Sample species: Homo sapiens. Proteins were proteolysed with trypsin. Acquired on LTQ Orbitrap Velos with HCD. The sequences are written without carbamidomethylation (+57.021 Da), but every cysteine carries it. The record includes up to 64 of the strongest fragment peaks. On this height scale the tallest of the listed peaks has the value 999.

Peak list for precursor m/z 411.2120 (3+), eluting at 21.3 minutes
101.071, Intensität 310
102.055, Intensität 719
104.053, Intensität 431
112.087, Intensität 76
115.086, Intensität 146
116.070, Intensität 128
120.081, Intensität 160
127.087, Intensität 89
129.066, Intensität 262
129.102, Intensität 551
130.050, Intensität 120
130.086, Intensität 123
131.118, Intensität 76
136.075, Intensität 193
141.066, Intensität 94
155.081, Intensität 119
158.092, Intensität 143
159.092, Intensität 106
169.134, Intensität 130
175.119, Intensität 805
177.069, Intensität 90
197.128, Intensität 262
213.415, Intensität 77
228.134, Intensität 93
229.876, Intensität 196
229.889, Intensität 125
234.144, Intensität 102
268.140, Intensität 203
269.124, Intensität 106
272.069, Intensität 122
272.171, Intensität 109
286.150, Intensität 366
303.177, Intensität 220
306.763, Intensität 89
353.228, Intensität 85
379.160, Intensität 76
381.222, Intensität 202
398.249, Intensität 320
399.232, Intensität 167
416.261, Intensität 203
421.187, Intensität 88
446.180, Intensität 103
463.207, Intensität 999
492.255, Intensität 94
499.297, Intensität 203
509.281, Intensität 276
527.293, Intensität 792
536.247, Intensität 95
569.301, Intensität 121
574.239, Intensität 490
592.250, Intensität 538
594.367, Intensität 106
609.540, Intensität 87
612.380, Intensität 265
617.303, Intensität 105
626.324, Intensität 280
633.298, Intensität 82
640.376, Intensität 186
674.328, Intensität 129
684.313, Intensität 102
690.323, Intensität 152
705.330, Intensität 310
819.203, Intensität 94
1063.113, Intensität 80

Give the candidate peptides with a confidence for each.
ERLQLECQR (prob. 99%)

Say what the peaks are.
y3 at 463.207 | y1 at 175.119 | b4 at 527.293 | a1 at 102.055 | y4 at 592.250 | y4-H2O at 574.239 | b2 at 286.150 | RLQ internal at 398.249 | y5 at 705.330 | imm Q at 101.071 | b4-H2O at 509.281 | a5 at 612.380 | y2 at 303.177 | b2-H2O at 268.140 | a4 at 499.297 | b3-H2O at 381.222 | b5 at 640.376 | b3 at 399.232 | y1-NH3 at 158.092 | b2-NH3 at 269.124 | y3-NH3 at 446.180 | imm R-NH3 at 112.087

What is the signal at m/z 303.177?
At m/z 303.177: y2, corresponding to the last 2 residues (QR), charge 1+.

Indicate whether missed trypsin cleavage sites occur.
1; cleavage was missed after R2.

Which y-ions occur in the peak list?
y1, y2, y3, y4 and y5.